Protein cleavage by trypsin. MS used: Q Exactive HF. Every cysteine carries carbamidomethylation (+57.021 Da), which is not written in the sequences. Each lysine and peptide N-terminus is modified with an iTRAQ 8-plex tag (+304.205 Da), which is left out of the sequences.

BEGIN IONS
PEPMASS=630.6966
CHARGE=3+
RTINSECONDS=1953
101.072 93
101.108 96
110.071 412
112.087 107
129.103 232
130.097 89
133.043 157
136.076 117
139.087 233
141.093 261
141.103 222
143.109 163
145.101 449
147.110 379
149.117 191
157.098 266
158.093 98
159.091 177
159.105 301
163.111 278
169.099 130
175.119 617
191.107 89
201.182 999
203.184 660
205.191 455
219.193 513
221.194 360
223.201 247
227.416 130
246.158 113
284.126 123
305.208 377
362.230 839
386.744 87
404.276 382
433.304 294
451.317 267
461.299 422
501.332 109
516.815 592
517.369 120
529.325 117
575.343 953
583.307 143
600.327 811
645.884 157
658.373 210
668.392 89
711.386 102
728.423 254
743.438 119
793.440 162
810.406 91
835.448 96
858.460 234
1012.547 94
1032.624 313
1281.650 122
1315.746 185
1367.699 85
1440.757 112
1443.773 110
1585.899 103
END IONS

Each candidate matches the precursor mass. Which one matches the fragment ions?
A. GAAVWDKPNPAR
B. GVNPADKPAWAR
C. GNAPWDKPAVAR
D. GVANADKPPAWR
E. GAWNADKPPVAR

Answer: B (GVNPADKPAWAR). Series b and y, matched ions: 3 for A, 13 for B, 3 for C, 3 for D and 3 for E.

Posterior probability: 99%
Matched peaks: 175.12 y1+; 246.16 y2+; 600.33 y5+; 1032.62 y6+; 516.82 y6++; 1315.75 y9+; 658.37 y9++; 362.23 b1+; 461.30 b2+; 575.34 b3+; 743.44 b5+; 858.46 b6+; 645.88 b7++; 158.09 y1-NH3+; 583.31 y5-NH3+; 433.30 a2+; 284.13 PAD internal; 112.09 imm R-NH3; 159.09 imm W